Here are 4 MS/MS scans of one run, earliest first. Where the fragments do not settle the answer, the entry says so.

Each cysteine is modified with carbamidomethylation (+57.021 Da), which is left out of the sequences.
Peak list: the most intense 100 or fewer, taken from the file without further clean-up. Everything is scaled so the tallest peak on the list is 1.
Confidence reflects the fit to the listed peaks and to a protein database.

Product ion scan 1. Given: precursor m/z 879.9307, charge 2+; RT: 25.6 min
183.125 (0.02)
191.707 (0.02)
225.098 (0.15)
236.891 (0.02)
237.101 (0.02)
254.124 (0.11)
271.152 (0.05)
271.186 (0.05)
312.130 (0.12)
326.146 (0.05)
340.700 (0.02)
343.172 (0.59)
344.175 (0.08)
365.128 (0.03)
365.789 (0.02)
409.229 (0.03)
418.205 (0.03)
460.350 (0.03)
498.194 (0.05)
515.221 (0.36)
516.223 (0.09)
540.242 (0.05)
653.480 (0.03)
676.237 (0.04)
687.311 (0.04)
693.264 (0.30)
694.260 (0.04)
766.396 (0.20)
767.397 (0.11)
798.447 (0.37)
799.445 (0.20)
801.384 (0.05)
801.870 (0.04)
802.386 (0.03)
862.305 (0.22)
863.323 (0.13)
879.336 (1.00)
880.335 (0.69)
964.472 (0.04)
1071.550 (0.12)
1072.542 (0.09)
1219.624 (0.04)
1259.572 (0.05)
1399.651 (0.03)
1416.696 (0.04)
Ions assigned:
y6 766.40
y9 1071.55
b2 225.10
b3 312.13
b5 540.24
b6 687.31
y6 isotope 767.40
Peptide: SHSVEFPAHPPPHYR selected as M+1 (0.70)

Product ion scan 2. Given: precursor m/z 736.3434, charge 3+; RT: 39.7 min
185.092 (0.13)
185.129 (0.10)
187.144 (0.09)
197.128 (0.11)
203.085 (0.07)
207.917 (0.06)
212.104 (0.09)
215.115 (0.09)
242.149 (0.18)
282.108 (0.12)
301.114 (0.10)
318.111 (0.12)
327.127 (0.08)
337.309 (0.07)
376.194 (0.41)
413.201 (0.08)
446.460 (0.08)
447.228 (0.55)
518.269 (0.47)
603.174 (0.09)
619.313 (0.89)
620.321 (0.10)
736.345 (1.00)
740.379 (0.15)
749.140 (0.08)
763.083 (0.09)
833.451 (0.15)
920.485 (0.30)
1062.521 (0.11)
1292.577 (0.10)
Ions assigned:
y4 376.19
y5 447.23
y6 518.27
y7 619.31
y9 833.45
y10 920.49
b2 203.09
b3 318.11
y2-NH3 215.12
int(PS) 185.09
int(N[Deamidated]GQ) 301.11
int(DPSL) 413.20
y7 isotope 620.32
Peptide: AMDPSLN[Deamidated]GQANGESTLTAAGSGR selected as M+1 (0.45); or AMDPSLNGQAN[Deamidated]GESTLTAAGSGR selected as M+1 (0.40); or AMDPSLNGQANGESTLTAAGSGR selected as M+2 (0.05)
Source protein: EF-hand domain-containing protein (LMXM_11_0810, E9ANM5)

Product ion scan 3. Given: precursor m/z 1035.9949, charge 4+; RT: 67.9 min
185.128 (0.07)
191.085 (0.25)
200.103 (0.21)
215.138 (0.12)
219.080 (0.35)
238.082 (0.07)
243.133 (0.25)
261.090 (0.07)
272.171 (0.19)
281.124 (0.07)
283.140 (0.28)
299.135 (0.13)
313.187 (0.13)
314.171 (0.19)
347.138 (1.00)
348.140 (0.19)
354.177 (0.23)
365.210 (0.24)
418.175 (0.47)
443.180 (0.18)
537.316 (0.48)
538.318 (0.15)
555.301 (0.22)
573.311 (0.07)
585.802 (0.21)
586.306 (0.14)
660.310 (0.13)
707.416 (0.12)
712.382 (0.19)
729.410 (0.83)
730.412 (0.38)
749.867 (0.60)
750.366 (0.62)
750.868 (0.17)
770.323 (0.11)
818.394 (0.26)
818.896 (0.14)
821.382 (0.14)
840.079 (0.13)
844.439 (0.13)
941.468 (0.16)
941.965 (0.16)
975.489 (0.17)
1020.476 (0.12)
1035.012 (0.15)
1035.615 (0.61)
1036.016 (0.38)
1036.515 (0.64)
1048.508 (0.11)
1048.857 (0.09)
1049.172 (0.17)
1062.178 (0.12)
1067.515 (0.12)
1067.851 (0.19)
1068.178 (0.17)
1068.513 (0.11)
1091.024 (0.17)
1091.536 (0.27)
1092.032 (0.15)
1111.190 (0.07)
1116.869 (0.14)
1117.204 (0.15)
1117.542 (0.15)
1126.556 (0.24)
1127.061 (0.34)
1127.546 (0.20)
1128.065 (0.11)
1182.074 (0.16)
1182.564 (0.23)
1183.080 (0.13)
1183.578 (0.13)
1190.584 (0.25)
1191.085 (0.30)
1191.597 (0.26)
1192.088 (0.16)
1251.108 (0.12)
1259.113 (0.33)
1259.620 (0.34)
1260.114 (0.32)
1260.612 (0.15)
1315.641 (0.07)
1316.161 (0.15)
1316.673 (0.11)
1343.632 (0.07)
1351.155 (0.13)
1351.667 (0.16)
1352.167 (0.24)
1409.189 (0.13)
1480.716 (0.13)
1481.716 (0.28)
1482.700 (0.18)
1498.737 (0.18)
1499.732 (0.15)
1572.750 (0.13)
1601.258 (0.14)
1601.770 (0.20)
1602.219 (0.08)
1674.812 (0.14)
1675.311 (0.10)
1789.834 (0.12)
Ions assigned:
y6 729.41
y6++ 365.21
y7 844.44
y13++ 749.87
y14++ 818.39
y16++ 941.47
y20++ 1126.56
y21++ 1190.58
y22++ 1259.11
y28+++ 1048.51
y29+++ 1067.52
b2 219.08
b3 347.14
b4 418.18
y6-NH3 712.38
y13-H2O 1480.72
y21-NH3++ 1182.07
b3-CH4SO 283.14
b4-CH4SO 354.18
a2 191.09
int(AL) 185.13
int(AQ) 200.10
int(LE-CO) 215.14
int(LE) 243.13
int(EM) 261.09
int(QAL) 313.19
int(ALE) 314.17
int(PTED) 443.18
b3 isotope 348.14
y6 isotope 730.41
y13++ isotope 750.37
y13++ 2nd isotope 750.87
y14++ isotope 818.90
y16++ isotope 941.97
y29+++ isotope 1067.85
y29+++ 2nd isotope 1068.18
y29+++ 3rd isotope 1068.51
y20++ isotope 1127.06
y21++ isotope 1191.09
y21++ 2nd isotope 1191.60
y21++ 3rd isotope 1192.09
y22++ isotope 1259.62
y22++ 2nd isotope 1260.11
y22++ 3rd isotope 1260.61
y13-H2O isotope 1481.72
Peptide: M[Oxidation]AQALEMFGPTEDALHQAGIEFVHPAEEVEDGNLNRR selected as M+3 (0.98)
Intensity explained: 56% | Backbone bonds with an ion: 13 of 36

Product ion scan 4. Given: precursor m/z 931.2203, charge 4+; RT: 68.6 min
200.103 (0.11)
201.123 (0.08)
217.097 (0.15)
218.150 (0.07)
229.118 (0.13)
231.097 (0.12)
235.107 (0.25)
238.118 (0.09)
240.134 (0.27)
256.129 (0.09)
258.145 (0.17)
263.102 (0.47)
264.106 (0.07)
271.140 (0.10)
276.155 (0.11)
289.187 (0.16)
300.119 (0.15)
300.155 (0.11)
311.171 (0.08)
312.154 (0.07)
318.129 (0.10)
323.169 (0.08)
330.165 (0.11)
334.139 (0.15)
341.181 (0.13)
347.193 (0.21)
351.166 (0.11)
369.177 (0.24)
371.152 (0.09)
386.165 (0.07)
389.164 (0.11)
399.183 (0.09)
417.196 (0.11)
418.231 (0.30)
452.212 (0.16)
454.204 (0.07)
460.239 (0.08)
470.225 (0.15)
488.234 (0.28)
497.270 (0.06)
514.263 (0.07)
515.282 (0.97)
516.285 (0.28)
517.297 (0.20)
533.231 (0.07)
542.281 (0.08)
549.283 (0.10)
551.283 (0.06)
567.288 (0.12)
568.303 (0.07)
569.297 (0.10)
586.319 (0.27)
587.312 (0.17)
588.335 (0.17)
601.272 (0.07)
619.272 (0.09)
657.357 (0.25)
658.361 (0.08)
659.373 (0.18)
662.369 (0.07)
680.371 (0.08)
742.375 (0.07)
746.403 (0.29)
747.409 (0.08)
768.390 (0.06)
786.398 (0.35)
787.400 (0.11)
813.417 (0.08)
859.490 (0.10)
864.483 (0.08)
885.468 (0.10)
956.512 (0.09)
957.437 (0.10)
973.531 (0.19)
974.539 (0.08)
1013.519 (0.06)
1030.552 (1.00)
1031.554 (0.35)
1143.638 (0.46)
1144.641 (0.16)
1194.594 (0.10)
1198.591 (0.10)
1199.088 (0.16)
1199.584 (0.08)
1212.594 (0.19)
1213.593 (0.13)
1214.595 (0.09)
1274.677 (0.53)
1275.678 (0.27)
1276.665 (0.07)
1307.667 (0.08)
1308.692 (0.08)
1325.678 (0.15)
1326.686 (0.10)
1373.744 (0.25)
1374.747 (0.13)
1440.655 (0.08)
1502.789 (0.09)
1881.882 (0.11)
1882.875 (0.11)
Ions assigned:
y2 276.16
y3 347.19
y4 418.23
y5 515.28
y5++ 258.15
y6 586.32
y7 657.36
y8 786.40
y9 885.47
y10 956.51
y23++ 1198.59
b2 263.10
b3 334.14
b5 533.23
b12 1212.59
b13 1325.68
y3-NH3 330.17
y5-H2O 497.27
y6-H2O 568.30
y6-NH3 569.30
y8-H2O 768.39
b7-NH3 742.38
b12-H2O 1194.59
b13-H2O 1307.67
a2 235.11
int(PAS-H2O) 238.12
int(AAP) 240.13
int(PAS) 256.13
int(AQA) 271.14
int(VEA) 300.16
int(AAPA) 311.17
int(EAAP) 369.18
int(DAQA) 386.17
int(REVE) 514.26
b2 isotope 264.11
y5 isotope 516.29
y7 isotope 658.36
y8 isotope 787.40
y23++ isotope 1199.09
y23++ 2nd isotope 1199.58
b12 isotope 1213.59
b12 2nd isotope 1214.60
b13 isotope 1326.69
Peptide: FDAQALLSAHGTIPASVEADQREVEEAVEAAPAAEK selected as M+1 (0.90)
Intensity explained: 45% | Backbone bonds with an ion: 14 of 35 | Source protein: Small ribosomal subunit protein eS1 (LmxM_34_0400a_1, E8NHI0)

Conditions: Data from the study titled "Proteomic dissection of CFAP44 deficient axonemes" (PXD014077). The sample comes from Leishmania mexicana MHOM/GT/2001/U1103. Recorded for this sample: strain: MHOM/GT/2001/U1103 Cas9 T7; material: flagellar skeletons (axonemes) of promastigotes; genotype: parental (Cas9 T7); extract: detergent- and salt-insoluble flagellar skeleton fraction. Proteolysis was carried out with trypsin. Precursors were fragmented using HCD; instrument: Q Exactive.